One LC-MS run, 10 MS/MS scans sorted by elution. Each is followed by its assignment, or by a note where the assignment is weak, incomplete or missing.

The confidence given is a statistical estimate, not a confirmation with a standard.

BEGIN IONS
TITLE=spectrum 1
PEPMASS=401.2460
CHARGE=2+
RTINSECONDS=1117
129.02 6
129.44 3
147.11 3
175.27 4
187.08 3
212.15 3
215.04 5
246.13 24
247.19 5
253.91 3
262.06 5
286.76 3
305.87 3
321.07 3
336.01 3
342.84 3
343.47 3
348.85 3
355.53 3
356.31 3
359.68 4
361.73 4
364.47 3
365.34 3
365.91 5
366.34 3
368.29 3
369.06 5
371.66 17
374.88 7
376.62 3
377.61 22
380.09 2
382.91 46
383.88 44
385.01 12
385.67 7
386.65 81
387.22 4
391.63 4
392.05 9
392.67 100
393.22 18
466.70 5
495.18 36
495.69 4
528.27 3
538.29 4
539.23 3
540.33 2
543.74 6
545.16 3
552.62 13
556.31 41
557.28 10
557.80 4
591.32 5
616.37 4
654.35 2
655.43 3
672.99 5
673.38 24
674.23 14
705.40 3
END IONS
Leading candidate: KGAVAEVK 0.90
Peak labels:
y1-H2O	129.02
y1	147.11
y2	246.13
precursor-H2O++	392.67
precursor-NH3++	393.22
b6-H2O	538.29
b6	556.31
b6 M+1	557.28
y6	616.37
y7	673.38
y7 M+1	674.23

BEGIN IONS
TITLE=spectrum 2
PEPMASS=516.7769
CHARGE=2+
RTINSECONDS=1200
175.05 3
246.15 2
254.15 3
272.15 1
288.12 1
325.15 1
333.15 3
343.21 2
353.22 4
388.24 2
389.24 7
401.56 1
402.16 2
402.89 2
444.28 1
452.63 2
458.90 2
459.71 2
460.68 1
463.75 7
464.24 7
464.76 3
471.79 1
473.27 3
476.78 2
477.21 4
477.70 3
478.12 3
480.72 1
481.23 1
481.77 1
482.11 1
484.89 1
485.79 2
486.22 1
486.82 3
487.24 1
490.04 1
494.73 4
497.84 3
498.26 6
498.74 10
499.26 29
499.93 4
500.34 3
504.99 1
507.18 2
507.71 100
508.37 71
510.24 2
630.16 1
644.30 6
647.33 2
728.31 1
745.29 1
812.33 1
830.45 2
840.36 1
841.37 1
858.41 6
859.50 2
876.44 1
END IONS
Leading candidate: QTREETLR 0.90
Peak labels:
y1	175.05
y3	389.24
y6++	402.16
b4-NH3	498.26
precursor-H2O++	507.71
b5	644.30
y5	647.33
b7	858.41
b7 M+1	859.50

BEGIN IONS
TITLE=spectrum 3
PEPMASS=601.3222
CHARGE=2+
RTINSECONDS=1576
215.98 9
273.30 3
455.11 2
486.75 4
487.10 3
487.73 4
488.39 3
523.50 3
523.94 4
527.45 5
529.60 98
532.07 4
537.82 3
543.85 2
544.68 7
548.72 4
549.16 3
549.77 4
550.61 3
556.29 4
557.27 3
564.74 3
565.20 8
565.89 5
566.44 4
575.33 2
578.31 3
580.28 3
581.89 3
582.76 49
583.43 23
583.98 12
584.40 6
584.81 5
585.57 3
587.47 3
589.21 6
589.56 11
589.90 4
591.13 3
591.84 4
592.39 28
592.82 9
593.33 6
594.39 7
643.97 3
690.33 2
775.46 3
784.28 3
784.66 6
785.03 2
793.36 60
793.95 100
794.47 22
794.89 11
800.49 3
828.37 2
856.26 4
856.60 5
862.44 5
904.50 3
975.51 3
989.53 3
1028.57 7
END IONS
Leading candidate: unassigned

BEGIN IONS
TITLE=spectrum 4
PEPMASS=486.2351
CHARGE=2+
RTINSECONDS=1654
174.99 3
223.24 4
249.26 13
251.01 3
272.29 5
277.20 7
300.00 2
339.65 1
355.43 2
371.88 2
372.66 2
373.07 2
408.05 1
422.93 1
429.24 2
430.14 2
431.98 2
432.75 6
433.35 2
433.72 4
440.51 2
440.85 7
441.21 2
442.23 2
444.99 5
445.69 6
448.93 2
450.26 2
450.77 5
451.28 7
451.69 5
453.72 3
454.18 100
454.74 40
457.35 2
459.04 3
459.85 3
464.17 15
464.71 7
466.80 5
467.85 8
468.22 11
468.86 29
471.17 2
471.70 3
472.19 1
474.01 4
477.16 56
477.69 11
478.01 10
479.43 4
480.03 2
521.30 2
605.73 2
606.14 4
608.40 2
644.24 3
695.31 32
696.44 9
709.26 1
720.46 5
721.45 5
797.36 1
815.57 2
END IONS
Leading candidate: LYSSNTMR 0.55
Peak labels:
a2	249.26
b2	277.20
b4	451.28
precursor-H2O++	477.16
y5	608.40
y6	695.31
y6 M+1	696.44

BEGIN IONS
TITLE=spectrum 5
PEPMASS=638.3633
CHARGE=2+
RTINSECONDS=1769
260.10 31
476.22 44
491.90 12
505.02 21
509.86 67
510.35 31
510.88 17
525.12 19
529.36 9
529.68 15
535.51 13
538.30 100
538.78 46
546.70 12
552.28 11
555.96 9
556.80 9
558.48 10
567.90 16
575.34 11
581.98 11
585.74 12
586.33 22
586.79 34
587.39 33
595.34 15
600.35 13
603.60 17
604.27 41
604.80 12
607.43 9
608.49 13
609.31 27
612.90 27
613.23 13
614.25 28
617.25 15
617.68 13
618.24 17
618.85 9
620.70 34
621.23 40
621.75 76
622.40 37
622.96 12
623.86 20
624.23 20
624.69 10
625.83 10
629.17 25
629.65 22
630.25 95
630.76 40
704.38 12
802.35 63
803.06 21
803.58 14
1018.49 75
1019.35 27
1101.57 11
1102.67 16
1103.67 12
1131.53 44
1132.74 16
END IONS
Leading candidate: none found

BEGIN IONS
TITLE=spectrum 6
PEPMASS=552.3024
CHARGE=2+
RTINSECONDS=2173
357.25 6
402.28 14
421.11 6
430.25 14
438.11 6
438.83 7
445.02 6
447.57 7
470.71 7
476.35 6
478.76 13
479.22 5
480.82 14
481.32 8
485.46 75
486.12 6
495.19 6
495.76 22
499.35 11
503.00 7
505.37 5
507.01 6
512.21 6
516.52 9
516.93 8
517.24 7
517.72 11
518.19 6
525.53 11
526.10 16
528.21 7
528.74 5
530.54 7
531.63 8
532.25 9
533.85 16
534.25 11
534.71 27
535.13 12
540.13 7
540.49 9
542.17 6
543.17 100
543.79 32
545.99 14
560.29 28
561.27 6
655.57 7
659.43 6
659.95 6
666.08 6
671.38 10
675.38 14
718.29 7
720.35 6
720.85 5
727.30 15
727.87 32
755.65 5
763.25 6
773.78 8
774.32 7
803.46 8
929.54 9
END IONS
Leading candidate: no reliable match

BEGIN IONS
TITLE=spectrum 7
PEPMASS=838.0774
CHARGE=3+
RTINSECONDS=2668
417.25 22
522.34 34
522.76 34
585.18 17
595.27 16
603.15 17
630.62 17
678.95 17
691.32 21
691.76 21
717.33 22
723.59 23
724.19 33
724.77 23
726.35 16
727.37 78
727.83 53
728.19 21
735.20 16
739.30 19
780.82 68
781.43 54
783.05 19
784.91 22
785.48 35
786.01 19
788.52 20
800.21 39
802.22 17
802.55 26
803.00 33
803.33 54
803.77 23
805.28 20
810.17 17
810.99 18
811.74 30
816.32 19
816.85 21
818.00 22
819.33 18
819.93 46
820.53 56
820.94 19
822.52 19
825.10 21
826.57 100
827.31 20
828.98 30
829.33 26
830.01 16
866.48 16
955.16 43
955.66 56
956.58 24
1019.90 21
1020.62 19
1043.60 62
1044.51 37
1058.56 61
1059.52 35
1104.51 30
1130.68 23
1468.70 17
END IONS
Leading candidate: not identified

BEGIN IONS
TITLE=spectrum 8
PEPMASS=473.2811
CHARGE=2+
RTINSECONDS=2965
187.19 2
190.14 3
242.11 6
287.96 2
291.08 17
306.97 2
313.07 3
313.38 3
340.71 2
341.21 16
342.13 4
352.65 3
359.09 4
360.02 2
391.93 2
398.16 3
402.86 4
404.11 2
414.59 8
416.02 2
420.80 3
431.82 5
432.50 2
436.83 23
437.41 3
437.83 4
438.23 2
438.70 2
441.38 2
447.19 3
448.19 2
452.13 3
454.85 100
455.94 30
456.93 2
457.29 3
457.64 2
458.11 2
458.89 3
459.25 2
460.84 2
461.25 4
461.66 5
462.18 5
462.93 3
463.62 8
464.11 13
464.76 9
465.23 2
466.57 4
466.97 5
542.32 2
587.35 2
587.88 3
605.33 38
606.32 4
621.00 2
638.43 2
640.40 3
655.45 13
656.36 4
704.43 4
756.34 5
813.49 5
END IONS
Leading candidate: not identified

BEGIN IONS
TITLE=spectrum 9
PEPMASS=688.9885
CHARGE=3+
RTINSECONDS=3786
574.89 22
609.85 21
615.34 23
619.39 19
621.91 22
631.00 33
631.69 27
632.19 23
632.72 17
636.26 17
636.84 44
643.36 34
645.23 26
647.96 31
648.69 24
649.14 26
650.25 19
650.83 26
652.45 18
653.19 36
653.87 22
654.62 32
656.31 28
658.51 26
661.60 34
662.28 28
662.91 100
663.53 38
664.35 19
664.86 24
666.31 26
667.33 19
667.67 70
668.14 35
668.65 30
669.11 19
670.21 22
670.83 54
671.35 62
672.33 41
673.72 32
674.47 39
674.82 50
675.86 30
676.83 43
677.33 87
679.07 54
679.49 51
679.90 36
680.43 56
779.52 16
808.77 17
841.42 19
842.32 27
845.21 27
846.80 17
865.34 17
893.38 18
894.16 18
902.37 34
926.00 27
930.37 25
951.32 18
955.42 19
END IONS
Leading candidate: unknown

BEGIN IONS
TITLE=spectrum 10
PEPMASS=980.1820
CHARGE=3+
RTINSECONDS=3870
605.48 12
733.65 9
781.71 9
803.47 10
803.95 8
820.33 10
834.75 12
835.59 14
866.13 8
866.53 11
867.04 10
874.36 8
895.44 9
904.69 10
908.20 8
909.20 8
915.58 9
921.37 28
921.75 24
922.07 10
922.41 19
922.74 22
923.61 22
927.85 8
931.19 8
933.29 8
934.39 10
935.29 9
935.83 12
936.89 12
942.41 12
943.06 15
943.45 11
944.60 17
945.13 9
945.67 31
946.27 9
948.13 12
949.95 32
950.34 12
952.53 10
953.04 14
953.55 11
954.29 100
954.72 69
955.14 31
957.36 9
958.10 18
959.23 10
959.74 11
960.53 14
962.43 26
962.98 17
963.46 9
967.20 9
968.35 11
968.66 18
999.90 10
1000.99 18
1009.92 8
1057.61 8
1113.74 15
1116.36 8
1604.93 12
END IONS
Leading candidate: unidentified

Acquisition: Derived from Arabidopsis thaliana. Sample conditions: strain: Col-0; material: seedlings; time: 12 days growth; extract: Strep-Tactin affinity purification of TST-AGO1 complexes. Peptides were generated by digestion with trypsin. MS/MS on Orbitrap Fusion, fragmentation by CID. The fragment scans are low resolution (about ±0.5 m/z).